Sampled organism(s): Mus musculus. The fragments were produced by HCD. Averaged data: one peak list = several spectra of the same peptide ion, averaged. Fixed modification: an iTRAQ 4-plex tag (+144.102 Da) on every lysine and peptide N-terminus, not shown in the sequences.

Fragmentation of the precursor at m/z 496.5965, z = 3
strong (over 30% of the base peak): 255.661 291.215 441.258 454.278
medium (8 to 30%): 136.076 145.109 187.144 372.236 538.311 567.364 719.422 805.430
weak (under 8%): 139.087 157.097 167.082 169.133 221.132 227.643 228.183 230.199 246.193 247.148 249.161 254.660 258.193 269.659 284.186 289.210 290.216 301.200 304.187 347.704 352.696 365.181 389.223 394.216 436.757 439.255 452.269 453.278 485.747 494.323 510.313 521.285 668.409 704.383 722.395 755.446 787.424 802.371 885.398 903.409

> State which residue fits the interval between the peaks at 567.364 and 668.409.
The gap amounts to 101.045; the matching residue is threonine (T) at residue mass 101.048.

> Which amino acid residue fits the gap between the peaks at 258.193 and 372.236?
They sit 114.043 apart, and that matches asparagine (N) (residue mass 114.043).

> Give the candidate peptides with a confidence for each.
1. LNS[Phospho]PPSTIYK (99%)

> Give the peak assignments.
m/z 136.08: Imm-Y
m/z 145.11: tag ion
m/z 227.64: y2++
m/z 230.20: a1
m/z 258.19: b1
m/z 284.19: y3++
m/z 291.22: y1
m/z 372.24: b2
m/z 441.26: b3-H3PO4
m/z 454.28: y2
m/z 538.31: b4-H3PO4
m/z 567.36: y3
m/z 668.41: y4
m/z 722.40: b6-H3PO4
m/z 755.45: y5
m/z 903.41: b7-H2O

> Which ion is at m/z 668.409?
mz=668.409; ion=y4; description=the last 4 residues (TIYK), charge 1+

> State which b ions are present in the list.
b1 and b2.